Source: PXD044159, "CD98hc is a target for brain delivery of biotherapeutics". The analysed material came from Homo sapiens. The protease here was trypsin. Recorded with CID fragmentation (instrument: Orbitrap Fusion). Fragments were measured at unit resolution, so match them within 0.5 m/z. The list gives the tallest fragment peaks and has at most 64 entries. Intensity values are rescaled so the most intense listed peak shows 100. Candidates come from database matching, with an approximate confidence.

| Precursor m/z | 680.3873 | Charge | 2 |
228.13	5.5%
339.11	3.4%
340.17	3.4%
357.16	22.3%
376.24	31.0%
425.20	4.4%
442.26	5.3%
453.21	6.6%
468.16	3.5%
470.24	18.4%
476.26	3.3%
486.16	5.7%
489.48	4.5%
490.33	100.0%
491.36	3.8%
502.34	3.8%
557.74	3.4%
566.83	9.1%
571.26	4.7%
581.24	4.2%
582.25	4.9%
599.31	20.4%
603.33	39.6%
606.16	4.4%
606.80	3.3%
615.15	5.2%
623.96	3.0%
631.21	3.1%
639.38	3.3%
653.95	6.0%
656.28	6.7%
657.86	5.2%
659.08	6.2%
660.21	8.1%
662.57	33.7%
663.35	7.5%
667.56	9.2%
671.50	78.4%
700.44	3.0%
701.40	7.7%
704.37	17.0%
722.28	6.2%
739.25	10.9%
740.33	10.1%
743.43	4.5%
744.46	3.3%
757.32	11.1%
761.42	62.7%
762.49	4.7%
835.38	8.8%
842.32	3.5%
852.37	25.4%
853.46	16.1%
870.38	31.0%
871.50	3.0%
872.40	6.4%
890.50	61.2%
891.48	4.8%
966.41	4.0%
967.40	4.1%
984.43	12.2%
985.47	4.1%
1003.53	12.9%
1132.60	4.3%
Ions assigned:
| m/z | ion |
|---|---|
| 376.24 | y1 |
| 490.33 | y2 |
| 603.33 | y3 |
| 704.37 | y4 |
| 761.42 | y5 |
| 890.50 | y6 |
| 1003.53 | y7 |
| 502.34 | y7++ |
| 1132.60 | y8 |
| 566.83 | y8++ |
| 623.96 | y9++ |
| 228.13 | b2 |
| 357.16 | b3 |
| 470.24 | b4 |
| 599.31 | b5 |
| 656.28 | b6 |
| 757.32 | b7 |
| 870.38 | b8 |
| 984.43 | b9 |
| 743.43 | y5-H2O |
| 872.40 | y6-H2O |
| 339.11 | b3-H2O |
| 453.21 | b4-NH3 |
| 581.24 | b5-H2O |
| 582.25 | b5-NH3 |
| 739.25 | b7-H2O |
| 852.37 | b8-H2O |
| 966.41 | b9-H2O |
| 967.40 | b9-NH3 |
| 442.26 | a4 |
| 571.26 | a5 |
| 671.50 | precursor-H2O++ |
| 491.36 | y2 isotope |
| 762.49 | y5 isotope |
| 853.46 | b8-H2O isotope |
| 871.50 | b8 isotope |
| 891.48 | y6 isotope |
Ranking:
1. LNEIEGTLNK(+229.16) (very strong)
Mods: a TMT 6/10/11-plex tag on K10; Formula: C56[13C]4H103N14[15N]O20; Calculated monoisotopic mass: 1358.7608 Da; Backbone bonds with an ion: 9 of 9; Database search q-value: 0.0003; From protein: Laminin subunit gamma-1 (LAMC1, P11047); Position in protein: 1535-1544; Residues the ladder does not order: none